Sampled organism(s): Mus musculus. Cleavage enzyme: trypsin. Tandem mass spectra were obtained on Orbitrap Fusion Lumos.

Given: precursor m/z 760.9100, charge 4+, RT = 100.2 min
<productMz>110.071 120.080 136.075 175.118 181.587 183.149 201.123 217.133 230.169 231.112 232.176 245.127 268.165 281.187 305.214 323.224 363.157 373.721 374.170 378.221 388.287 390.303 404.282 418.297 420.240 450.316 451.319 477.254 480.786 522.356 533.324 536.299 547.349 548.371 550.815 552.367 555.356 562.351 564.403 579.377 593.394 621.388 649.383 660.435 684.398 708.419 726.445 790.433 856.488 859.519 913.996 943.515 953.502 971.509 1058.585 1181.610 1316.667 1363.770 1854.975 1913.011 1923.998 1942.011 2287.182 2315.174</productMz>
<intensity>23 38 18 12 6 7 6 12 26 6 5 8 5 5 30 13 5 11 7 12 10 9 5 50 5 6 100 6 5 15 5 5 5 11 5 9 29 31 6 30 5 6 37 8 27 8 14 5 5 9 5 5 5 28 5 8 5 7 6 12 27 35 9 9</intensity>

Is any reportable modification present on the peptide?
Yes. Modification list: a TMTpro tag on the N-terminus and a TMTpro tag on K20.

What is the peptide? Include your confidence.
(tmtpro)-LHEATDYPWRPALSPFEFQK(tmtpro)
Chance of being right: 0.99

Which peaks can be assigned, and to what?
y1 = 451.319, b1 = 418.297, F immonium = 120.080, b14 = 1942.011, y2-NH3 = 562.351, whole tag = 305.214, y2 = 579.377, b2 = 555.356, b6 = 971.509, b3 = 684.398, b14-H2O = 1923.998, H immonium = 110.071, Y immonium = 136.075, y3 = 726.445, int. PF-CO = 217.133, b4++ = 378.221, a17 = 2287.182, a1 = 390.303, b17 = 2315.174, int. PF = 245.127, int. PFE = 374.170, b13 = 1854.975, int. LS = 201.123, b6-H2O++ = 477.254, b6-H2O = 953.502, b5 = 856.488, a6 = 943.515

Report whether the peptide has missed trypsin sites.
No missed cleavages.

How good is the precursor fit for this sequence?
m/z calculated: 760.9099. Resulting error: +0.2 ppm.